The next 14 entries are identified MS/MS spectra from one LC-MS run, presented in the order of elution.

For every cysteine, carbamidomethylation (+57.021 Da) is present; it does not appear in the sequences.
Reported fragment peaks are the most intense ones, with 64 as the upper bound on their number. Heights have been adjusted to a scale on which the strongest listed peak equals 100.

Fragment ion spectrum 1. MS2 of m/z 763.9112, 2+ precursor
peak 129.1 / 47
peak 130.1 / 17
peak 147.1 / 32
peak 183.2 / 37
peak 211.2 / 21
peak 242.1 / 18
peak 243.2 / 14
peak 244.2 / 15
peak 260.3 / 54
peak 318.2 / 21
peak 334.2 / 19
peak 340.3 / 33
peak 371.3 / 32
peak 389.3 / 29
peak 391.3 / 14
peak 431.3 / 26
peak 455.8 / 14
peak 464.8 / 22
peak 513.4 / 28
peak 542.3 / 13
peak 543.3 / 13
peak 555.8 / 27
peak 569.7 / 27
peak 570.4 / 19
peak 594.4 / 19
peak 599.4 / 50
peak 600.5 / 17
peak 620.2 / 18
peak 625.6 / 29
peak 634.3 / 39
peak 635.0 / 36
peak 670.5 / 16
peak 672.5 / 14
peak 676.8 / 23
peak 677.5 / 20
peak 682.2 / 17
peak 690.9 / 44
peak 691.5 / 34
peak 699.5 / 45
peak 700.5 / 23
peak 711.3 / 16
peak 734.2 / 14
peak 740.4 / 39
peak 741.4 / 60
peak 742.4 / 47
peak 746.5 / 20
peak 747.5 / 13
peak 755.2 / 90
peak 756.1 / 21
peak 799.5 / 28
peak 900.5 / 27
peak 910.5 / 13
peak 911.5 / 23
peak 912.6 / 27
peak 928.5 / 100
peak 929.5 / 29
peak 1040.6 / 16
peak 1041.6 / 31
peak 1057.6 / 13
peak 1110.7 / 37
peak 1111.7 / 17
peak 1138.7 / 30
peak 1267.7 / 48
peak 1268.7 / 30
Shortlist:
* RPSSNKEEPIELK | 99%
Mods: none
Elemental formula: C65H111N19O23
Neutral mass: 1525.808 Da
Assigned peaks:
147.1,y1
260.3,y2
389.3,y3
599.4,y5
542.3,b5
670.5,b6
799.5,b7
928.5,b8
464.8,b8^2
513.4,b9^2
1138.7,b10
1267.7,b11
634.3,b11^2
690.9,b12^2
242.1,y2-H2O
371.3,y3-H2O
910.5,b8-H2O
911.5,b8-NH3
129.1,a1
900.5,a8
755.2,parent-H2O^2
600.5,y5 iso1
929.5,b8 iso1
1268.7,b11 iso1

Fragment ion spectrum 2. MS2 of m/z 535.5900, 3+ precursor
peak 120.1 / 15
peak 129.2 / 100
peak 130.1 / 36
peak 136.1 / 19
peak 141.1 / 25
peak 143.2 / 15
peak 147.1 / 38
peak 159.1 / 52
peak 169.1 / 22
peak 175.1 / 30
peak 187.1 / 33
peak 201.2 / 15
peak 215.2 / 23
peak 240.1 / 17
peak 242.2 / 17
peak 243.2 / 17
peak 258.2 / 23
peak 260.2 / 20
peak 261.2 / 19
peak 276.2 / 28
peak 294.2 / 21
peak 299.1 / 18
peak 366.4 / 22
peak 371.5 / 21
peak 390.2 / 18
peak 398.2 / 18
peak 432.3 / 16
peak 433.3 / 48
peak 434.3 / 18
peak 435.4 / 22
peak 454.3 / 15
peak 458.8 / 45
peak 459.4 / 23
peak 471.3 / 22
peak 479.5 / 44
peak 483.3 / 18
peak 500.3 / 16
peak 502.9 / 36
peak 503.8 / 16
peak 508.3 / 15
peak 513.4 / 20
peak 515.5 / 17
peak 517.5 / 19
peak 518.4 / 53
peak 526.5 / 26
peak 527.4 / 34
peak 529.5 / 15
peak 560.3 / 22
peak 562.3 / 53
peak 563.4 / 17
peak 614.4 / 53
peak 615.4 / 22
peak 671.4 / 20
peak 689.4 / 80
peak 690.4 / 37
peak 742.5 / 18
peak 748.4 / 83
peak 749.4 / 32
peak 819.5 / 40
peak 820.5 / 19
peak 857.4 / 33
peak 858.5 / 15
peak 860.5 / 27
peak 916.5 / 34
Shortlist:
* KESASGEPAWEGAGTK | 99%
Mods: none
Elemental formula: C68H105N19O26
Neutral mass: 1603.748 Da
Assigned peaks:
147.1,y1
433.3,y5
562.3,y6
748.4,y7
819.5,y8
916.5,y9
458.8,y9^2
258.2,b2
560.3,b6
689.4,b7
857.4,b9
129.2,y1-H2O
240.1,b2-H2O
398.2,b4-H2O
513.4,b10-H2O^2
159.1,imm W
434.3,y5 iso1
563.4,y6 iso1
690.4,b7 iso1
749.4,y7 iso1
820.5,y8 iso1
858.5,b9 iso1

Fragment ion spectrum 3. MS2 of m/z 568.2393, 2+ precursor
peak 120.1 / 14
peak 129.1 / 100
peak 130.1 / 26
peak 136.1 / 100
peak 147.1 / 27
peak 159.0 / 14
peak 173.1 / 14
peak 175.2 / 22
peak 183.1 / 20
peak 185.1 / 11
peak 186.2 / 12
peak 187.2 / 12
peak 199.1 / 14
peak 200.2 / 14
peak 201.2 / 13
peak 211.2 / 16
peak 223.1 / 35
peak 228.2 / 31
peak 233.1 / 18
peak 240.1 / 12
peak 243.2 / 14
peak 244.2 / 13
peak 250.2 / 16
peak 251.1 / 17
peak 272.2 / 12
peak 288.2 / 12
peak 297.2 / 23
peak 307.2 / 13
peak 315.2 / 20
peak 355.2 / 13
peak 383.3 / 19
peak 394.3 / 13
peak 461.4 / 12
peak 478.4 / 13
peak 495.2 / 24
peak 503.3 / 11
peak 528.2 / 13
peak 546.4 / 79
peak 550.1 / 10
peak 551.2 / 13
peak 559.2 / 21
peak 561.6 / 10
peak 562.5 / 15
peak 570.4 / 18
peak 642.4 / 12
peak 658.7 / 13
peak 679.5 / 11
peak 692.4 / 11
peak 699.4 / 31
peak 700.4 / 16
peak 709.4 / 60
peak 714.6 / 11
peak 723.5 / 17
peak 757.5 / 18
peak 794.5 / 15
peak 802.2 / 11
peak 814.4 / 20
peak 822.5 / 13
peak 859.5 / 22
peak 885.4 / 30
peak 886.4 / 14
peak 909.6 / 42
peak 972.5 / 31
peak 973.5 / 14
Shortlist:
* YSADGFTSCK | 99%
Mods: only the fixed ones
Elemental formula: C48H70N12O18S
Neutral mass: 1134.464 Da
Assigned peaks:
147.1,y1
307.2,y2
394.3,y3
495.2,y4
642.4,y5
699.4,y6
814.4,y7
885.4,y8
972.5,y9
251.1,b2
129.1,y1-H2O
233.1,b2-H2O
223.1,a2
559.2,parent-H2O^2
120.1,imm F
700.4,y6 iso1
886.4,y8 iso1
973.5,y9 iso1

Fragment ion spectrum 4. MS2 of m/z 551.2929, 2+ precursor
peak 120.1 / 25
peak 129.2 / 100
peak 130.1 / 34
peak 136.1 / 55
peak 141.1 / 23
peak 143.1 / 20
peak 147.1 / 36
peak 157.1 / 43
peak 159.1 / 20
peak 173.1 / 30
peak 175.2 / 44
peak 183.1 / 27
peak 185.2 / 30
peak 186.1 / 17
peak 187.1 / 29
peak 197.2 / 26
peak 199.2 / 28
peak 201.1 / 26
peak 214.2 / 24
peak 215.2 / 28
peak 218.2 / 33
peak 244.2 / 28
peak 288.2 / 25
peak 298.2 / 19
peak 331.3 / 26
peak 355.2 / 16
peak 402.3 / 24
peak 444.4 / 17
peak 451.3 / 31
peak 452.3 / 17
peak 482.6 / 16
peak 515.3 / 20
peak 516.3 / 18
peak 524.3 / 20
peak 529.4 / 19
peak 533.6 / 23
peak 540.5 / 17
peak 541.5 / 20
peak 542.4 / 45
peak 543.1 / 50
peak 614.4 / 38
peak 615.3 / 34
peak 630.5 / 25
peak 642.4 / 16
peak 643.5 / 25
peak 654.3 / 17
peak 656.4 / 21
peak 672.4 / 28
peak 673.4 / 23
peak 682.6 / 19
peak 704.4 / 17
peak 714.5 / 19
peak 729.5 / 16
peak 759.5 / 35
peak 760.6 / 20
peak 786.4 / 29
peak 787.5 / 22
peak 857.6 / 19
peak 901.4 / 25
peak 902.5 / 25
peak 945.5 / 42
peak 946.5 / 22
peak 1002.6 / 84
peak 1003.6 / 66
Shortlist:
* VGGEEDLAIAK | 99%
Mods: none
Elemental formula: C47H80N12O18
Neutral mass: 1100.571 Da
Assigned peaks:
147.1,y1
218.2,y2
331.3,y3
402.3,y4
515.3,y5
630.5,y6
759.5,y7
945.5,y9
1002.6,y10
157.1,b2
214.2,b3
201.1,y2-NH3
129.2,a2
672.4,a7
542.4,parent-H2O^2
760.6,y7 iso1
946.5,y9 iso1
1003.6,y10 iso1

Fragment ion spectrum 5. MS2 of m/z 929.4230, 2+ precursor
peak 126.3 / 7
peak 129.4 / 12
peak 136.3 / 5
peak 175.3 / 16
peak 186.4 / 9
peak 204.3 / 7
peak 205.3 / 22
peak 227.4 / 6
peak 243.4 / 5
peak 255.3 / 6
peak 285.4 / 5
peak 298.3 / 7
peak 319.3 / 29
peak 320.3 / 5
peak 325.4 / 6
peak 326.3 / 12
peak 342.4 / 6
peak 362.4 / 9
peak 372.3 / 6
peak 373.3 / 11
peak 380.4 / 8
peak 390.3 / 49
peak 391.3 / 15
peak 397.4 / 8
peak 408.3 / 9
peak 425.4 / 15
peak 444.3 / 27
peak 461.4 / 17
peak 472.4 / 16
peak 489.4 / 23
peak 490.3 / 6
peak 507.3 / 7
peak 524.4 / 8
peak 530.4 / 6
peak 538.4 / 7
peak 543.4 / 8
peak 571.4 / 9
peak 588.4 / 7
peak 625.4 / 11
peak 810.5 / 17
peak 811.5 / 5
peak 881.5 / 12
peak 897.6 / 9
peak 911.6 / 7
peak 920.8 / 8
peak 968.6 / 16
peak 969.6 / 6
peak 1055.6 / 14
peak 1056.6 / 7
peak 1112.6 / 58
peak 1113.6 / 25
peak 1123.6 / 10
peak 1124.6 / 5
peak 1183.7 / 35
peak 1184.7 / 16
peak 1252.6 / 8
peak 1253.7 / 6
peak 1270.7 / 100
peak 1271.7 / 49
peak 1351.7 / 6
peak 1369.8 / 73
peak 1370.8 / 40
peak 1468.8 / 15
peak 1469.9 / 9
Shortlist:
* M[Oxidation]GNAVVSAGSSAGQSFSER | 99%
Mods: oxidation on M1
Elemental formula: C74H120N24O30S
Neutral mass: 1856.831 Da
Assigned peaks:
175.3,y1
391.3,y3
538.4,y4
625.4,y5
810.5,y7
881.5,y8
968.6,y9
1055.6,y10
1112.6,y11
1183.7,y12
1270.7,y13
1369.8,y14
1468.8,y15
205.3,b2
319.3,b3
390.3,b4
489.4,b5
588.4,b6
1252.6,y13-H2O
1351.7,y14-H2O
372.3,b4-H2O
472.4,b5-NH3
571.4,b6-NH3
461.4,a5
373.3,y3-H2O or b4-NH3
920.8,parent-H2O^2
490.3,b5 iso1
811.5,y7 iso1
969.6,y9 iso1
1056.6,y10 iso1
1113.6,y11 iso1
1184.7,y12 iso1
1271.7,y13 iso1
1370.8,y14 iso1
1469.9,y15 iso1

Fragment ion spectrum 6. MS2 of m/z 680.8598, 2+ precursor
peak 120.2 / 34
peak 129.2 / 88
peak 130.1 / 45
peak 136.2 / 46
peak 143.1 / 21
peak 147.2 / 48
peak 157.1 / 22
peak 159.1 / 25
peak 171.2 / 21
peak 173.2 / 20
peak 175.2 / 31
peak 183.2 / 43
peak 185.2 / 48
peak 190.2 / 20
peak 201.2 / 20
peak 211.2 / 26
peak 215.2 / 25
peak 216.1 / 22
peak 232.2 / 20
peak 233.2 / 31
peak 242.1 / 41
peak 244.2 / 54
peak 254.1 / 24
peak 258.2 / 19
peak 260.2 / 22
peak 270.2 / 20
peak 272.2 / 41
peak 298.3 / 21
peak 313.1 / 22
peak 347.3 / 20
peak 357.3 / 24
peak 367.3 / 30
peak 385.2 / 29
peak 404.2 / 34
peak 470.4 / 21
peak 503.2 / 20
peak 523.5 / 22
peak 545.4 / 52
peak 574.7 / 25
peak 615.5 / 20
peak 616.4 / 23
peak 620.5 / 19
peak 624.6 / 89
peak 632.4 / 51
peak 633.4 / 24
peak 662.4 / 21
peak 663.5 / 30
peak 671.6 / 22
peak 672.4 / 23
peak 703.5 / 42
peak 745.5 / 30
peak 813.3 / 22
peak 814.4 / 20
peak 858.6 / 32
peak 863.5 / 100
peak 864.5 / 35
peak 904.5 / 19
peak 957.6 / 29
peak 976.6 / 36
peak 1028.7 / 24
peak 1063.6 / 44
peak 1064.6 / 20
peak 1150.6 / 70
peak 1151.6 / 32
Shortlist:
* LPSSICASPTSLK | 99%
Mods: only the fixed ones
Elemental formula: C58H101N15O20S
Neutral mass: 1359.705 Da
Assigned peaks:
147.2,y1
260.2,y2
347.3,y3
545.4,y5
632.4,y6
703.5,y7
863.5,y8
976.6,y9
1063.6,y10
1150.6,y11
624.6,y12^2
211.2,b2
298.3,b3
385.2,b4
129.2,y1-H2O
242.1,y2-H2O
523.5,y10-H2O^2
367.3,b4-H2O
183.2,a2
270.2,a3
357.3,a4
470.4,a5
615.5,y12-H2O^2 or y6-NH3
633.4,y6 iso1
864.5,y8 iso1
1064.6,y10 iso1
1151.6,y11 iso1

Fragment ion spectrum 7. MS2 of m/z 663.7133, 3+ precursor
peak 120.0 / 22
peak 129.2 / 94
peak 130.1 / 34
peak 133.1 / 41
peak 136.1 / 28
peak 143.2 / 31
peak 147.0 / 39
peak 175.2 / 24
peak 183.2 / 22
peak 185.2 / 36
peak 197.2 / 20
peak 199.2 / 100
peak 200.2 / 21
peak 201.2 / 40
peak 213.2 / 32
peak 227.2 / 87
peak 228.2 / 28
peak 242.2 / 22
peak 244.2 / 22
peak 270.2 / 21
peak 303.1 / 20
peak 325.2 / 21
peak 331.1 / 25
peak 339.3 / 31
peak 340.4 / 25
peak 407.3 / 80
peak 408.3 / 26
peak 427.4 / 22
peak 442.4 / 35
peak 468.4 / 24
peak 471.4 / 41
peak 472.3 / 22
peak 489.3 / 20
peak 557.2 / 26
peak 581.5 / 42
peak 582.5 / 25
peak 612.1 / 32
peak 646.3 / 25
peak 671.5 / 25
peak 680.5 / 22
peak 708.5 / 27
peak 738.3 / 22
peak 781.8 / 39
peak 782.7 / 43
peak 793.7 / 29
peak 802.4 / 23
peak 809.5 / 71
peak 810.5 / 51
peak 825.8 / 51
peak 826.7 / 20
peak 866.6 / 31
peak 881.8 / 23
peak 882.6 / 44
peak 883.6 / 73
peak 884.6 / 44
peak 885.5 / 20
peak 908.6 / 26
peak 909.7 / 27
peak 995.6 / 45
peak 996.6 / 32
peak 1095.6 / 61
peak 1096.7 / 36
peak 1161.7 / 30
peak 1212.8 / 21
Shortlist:
* ILLSPLKEPDPDAEPVKK | 90%
Mods: none
Elemental formula: C91H153N21O28
Neutral mass: 1988.118 Da
Assigned peaks:
147.0,y1
471.4,y4
671.5,y6
883.6,y8
442.4,y8^2
1095.6,y10
489.3,y13^3
781.8,y14^2
825.8,y15^2
227.2,b2
427.4,b4
129.2,y1-H2O
199.2,a2
884.6,y8 iso1
1096.7,y10 iso1

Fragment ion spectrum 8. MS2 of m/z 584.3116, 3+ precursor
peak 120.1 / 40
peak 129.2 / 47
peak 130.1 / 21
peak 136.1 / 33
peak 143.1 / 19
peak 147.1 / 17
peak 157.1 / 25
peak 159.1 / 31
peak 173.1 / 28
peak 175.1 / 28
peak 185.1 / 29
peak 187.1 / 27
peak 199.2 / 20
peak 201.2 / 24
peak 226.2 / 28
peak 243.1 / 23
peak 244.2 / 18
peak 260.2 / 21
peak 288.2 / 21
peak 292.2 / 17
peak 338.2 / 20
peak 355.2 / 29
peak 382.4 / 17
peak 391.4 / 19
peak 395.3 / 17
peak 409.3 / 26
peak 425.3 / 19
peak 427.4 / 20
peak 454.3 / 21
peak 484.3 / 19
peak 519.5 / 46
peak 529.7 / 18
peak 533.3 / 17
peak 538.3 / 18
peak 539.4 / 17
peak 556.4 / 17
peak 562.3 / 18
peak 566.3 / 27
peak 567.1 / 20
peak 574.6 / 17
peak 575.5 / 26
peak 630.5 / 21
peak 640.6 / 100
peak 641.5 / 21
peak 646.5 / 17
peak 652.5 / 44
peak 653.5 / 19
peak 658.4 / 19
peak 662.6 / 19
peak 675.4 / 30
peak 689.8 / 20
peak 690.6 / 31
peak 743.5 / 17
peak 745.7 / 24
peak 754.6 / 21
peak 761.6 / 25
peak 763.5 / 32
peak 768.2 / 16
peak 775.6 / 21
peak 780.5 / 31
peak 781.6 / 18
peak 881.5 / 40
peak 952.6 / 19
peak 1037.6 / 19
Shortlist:
* ENEVIEAWKNLHLR | 99%
Mods: none
Elemental formula: C78H123N23O23
Neutral mass: 1749.913 Da
Assigned peaks:
175.1,y1
288.2,y2
425.3,y3
538.3,y4
652.5,y5
780.5,y6
484.3,y7^2
1037.6,y8
519.5,y8^2
640.6,y10^2
754.6,y12^2
157.1,y1-H2O
763.5,y6-NH3
226.2,b2-H2O
355.2,b3-H2O
454.3,b4-H2O
159.1,imm W
653.5,y5 iso1
781.6,y6 iso1

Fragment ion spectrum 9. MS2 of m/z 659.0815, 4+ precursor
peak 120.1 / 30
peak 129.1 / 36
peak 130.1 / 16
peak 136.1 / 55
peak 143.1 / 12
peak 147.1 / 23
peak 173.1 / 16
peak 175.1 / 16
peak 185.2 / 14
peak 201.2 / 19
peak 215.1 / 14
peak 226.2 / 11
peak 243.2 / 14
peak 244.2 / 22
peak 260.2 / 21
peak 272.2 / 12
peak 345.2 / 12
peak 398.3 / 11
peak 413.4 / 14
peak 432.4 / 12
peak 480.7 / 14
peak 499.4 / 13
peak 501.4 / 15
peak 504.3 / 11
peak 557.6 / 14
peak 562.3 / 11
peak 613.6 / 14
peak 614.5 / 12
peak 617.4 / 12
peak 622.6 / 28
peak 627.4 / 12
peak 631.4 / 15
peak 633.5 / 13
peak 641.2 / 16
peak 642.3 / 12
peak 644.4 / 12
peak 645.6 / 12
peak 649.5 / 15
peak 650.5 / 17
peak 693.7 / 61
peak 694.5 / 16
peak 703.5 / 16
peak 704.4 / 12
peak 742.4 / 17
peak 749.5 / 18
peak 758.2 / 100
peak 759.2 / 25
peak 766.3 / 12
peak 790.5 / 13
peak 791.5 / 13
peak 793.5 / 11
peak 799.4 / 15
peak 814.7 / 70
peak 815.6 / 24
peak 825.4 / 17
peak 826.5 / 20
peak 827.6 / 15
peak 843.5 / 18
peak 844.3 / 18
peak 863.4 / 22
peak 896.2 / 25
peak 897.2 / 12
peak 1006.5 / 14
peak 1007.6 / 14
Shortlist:
* DKTPDGQTYLEAAENDQLREVLK | 99%
Mods: none
Elemental formula: C112H181N31O42
Neutral mass: 2632.297 Da
Assigned peaks:
147.1,y1
260.2,y2
644.4,y5
622.6,y10^2
693.7,y12^2
758.2,y13^2
814.7,y14^2
896.2,y15^2
244.2,b2
345.2,b3
173.1,b3^2
742.4,b7
843.5,b8
1006.5,b9
129.1,y1-H2O
243.2,y2-NH3
627.4,y5-NH3
226.2,b2-H2O
825.4,b8-H2O
136.1,imm Y

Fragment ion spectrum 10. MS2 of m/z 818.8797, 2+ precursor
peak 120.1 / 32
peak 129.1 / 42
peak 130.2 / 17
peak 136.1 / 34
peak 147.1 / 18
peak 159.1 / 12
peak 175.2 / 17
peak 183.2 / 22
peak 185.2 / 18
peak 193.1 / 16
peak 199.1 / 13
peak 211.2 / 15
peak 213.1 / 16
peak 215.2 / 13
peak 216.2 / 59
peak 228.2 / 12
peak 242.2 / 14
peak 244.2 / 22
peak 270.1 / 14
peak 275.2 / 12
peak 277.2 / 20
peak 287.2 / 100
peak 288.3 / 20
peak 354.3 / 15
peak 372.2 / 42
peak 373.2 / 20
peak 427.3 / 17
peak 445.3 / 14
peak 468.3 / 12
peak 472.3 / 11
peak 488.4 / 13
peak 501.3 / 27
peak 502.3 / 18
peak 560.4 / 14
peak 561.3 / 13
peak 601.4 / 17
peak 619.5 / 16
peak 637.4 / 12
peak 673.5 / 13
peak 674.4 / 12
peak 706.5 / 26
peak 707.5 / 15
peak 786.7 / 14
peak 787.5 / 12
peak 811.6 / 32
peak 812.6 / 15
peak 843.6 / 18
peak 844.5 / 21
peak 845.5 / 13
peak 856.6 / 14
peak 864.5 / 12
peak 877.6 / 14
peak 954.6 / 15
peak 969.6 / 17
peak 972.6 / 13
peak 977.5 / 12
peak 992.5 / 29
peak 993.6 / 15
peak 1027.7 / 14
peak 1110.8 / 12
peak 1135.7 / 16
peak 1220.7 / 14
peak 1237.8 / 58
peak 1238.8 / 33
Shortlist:
* GPDM[Oxidation]DIDFEIAEIR | 90%
Mods: oxidation on M4
Elemental formula: C70H109N17O26S
Neutral mass: 1635.745 Da
Assigned peaks:
175.2,y1
488.4,y4
601.4,y5
877.6,y7
992.5,y8
1220.7,y10
270.1,b3
242.2,a3
120.1,imm F
993.6,y8 iso1

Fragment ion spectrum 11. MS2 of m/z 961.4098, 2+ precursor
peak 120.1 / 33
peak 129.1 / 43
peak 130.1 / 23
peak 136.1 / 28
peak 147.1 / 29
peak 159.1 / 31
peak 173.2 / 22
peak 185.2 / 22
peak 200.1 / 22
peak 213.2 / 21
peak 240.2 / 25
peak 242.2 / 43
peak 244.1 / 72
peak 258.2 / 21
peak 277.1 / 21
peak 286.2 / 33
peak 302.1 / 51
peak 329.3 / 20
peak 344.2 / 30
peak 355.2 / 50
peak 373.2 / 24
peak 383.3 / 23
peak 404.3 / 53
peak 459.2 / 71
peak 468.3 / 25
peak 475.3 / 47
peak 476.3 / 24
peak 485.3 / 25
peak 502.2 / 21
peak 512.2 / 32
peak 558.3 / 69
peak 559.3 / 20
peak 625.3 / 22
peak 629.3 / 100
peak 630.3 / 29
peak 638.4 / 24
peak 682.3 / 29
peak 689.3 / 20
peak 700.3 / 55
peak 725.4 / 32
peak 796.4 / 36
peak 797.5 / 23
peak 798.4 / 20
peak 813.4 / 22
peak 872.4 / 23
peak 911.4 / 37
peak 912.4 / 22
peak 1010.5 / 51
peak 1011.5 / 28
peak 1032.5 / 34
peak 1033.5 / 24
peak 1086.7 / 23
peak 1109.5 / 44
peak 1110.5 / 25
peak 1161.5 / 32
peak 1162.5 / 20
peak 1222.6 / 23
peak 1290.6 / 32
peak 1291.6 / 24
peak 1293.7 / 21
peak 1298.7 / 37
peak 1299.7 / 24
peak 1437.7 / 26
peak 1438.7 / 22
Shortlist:
* GDLQAFEECFSYACPK | 99%
Mods: only the fixed ones
Elemental formula: C84H120N20O28S2
Neutral mass: 1920.805 Da
Assigned peaks:
147.1,y1
244.1,y2
404.3,y3
475.3,y4
638.4,y5
725.4,y6
872.4,y7
1032.5,y8
1161.5,y9
1290.6,y10
1437.7,y11
173.2,b2
286.2,b3
485.3,b5
129.1,y1-H2O
468.3,b5-NH3
258.2,a3
120.1,imm F
136.1,imm Y
1162.5,y9 iso1
1291.6,y10 iso1
1438.7,y11 iso1

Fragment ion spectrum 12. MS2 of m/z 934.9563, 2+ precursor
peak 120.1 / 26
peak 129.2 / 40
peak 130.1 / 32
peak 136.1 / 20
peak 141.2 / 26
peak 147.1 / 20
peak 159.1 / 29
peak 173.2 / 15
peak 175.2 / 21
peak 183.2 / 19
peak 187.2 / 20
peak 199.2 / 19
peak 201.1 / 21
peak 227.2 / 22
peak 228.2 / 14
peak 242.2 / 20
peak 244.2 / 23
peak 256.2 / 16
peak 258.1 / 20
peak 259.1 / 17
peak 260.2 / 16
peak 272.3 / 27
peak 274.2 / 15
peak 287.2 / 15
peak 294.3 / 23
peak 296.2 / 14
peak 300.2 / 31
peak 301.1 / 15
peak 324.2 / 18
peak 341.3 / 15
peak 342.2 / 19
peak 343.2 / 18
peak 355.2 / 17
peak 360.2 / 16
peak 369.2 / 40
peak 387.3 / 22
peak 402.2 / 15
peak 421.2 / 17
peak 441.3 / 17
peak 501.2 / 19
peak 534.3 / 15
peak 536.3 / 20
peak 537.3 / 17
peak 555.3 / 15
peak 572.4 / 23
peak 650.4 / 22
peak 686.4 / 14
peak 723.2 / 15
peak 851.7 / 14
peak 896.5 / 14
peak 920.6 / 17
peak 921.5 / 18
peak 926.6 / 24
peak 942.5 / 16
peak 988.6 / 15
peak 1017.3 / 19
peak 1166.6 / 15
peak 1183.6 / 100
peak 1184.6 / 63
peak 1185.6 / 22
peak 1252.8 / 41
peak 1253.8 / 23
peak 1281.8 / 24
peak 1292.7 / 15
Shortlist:
* IWSVSLPCYLNSAACK | 90%
Mods: only the fixed ones
Elemental formula: C83H129N21O24S2
Neutral mass: 1867.898 Da
Assigned peaks:
147.1,y1
536.3,y5
650.4,y6
1183.6,y10
300.2,b2
387.3,b3
686.4,b6
129.2,y1-H2O
360.2,y3-H2O
369.2,b3-H2O
555.3,b5-H2O
272.3,a2
136.1,imm Y
159.1,imm W
1184.6,y10 iso1

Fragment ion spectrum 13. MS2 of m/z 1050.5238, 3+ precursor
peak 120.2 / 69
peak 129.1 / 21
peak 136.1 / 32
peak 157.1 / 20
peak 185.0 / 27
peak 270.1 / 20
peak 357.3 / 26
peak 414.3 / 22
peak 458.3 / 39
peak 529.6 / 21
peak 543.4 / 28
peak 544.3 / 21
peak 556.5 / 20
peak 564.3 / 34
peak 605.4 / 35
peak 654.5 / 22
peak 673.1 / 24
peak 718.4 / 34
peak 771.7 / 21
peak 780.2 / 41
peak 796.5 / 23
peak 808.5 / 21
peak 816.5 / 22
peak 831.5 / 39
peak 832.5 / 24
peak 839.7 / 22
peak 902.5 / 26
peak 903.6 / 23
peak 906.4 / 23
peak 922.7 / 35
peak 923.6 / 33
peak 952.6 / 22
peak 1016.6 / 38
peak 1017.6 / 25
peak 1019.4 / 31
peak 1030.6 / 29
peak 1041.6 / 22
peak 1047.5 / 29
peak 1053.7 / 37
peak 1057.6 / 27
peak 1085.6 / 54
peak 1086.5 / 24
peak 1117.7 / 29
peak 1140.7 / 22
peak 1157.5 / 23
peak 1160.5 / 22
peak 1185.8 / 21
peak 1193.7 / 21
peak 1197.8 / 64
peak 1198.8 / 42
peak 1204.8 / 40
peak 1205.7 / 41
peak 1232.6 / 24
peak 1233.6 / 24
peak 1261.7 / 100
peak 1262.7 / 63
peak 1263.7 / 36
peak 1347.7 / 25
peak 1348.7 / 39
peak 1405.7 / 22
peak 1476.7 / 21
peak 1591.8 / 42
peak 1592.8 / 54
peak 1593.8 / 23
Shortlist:
* FFIRPFNYFDEDPSIGSTNALLM[Oxidation]TPIK | 99%
Mods: oxidation on M23
Elemental formula: C147H217N33O42S
Neutral mass: 3148.550 Da
Assigned peaks:
357.3,y3
458.3,y4
605.4,y5
718.4,y6
831.5,y7
1016.6,y9
1117.7,y10
1204.8,y11
1261.7,y12
780.2,y15^2
952.6,y25^3
564.3,b4
808.5,b6
1085.6,b8
543.4,b8^2
1232.6,b9
1347.7,b10
1476.7,b11
1591.8,b12
796.5,b12^2
1160.5,b20^2
129.1,y1-H2O
1057.6,a8
120.2,imm F
136.1,imm Y
832.5,y7 iso1
1017.6,y9 iso1
1086.5,b8 iso1
1262.7,y12 iso1

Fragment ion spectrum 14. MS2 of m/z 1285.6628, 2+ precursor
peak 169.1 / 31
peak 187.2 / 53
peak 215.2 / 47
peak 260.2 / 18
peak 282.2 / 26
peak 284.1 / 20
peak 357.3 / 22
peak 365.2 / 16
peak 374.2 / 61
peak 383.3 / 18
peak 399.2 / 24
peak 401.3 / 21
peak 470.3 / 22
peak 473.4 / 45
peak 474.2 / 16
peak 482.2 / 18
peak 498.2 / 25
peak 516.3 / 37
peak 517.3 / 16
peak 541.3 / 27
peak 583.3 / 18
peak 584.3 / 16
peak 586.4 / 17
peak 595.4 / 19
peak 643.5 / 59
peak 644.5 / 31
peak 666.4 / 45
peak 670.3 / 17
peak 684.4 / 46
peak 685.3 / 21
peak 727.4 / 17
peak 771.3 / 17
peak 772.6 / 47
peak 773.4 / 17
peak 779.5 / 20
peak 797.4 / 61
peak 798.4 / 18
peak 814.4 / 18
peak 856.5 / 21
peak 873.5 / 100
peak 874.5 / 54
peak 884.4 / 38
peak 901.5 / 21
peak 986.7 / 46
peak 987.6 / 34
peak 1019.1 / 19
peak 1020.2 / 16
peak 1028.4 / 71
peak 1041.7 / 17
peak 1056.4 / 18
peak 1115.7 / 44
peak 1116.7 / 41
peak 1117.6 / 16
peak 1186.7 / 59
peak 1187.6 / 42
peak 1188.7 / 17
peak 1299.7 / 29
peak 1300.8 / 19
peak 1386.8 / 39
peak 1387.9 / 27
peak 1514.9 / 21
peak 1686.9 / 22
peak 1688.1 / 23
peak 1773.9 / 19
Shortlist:
* TLADDPALSGDQSLAEITEGLVNLK | 99%
Mods: none
Elemental formula: C110H184N28O42
Neutral mass: 2569.311 Da
Assigned peaks:
260.2,y2
374.2,y3
473.4,y4
586.4,y5
643.5,y6
772.6,y7
873.5,y8
986.7,y9
1115.7,y10
1186.7,y11
1299.7,y12
1386.8,y13
1514.9,y14
1686.9,y16
1773.9,y17
1028.4,y20^2
215.2,b2
401.3,b4
516.3,b5
684.4,b7
797.4,b8
884.4,b9
1056.4,b11
357.3,y3-NH3
1019.1,y20-H2O^2
383.3,b4-H2O
498.2,b5-H2O
595.4,b6-H2O
666.4,b7-H2O
779.5,b8-H2O
187.2,a2
856.5,y8-NH3 or a9
474.2,y4 iso1
517.3,b5 iso1
644.5,y6 iso1
685.3,b7 iso1
773.4,y7 iso1
798.4,b8 iso1
874.5,y8 iso1
987.6,y9 iso1
1187.6,y11 iso1
1300.8,y12 iso1
1387.9,y13 iso1
1688.1,y16 iso1

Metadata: Taxon: Exaiptasia diaphana. Sample conditions: material: host tissue fraction (symbionts removed). Digested with trypsin. The measurements used Orbitrap Fusion Lumos as the mass spectrometer and HCD for fragmentation. Fragment masses are of low resolution, good to about 0.5 m/z.